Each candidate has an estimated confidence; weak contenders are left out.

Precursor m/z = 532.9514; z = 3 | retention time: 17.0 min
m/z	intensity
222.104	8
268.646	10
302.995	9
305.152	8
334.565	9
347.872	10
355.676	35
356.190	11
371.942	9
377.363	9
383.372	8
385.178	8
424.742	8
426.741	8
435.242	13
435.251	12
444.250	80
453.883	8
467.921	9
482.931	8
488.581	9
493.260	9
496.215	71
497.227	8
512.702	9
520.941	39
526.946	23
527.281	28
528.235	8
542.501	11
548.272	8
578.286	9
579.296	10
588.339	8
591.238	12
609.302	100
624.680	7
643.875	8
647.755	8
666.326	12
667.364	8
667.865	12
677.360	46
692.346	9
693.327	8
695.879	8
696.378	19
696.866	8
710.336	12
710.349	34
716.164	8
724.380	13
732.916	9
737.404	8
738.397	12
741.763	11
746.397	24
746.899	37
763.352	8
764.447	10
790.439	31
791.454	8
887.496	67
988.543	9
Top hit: THEQLTPLVRSAGTS
Estimated confidence: 0.99
PTMs: none | Monoisotopic mass: 1595.8267 Da | Mass error: +3.5 ppm | Backbone bonds with an ion: 10 of 14 | Protein match: Apolipoprotein A-II (Apoa2, P09813) | Residues: 68-82 | Observed mass: 1595.832 Da | Stretches of unproven order: T1-Q4, S11-A12
Peak assignments: 305.152 is b5^2; 355.676 is b6^2; 435.242 is y9-H2O^2; 444.250 is y9^2; 496.215 is b4; 526.946 is precursor-H2O^3; 527.281 is precursor-NH3^3; 578.286 is y6; 588.339 is b10^2; 609.302 is b5; 667.364 is b12^2; 677.360 is y7; 692.346 is b6-H2O; 693.327 is b6-NH3; 695.879 is b13^2; 710.349 is b6; 737.404 is b14-H2O^2; 746.397 is b14^2; 746.899 is b14^2 isotope; 790.439 is y8; 887.496 is y9; 988.543 is y10

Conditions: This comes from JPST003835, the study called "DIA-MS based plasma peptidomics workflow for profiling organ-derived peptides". The origin of the sample is Mus musculus. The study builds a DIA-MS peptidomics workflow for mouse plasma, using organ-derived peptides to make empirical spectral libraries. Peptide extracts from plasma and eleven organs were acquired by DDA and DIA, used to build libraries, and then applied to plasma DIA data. The sample: material: plasma; extract: endogenous peptide extract. No digest: the peptides were measured without adding a protease. Mass spectrometer: timsTOF HT.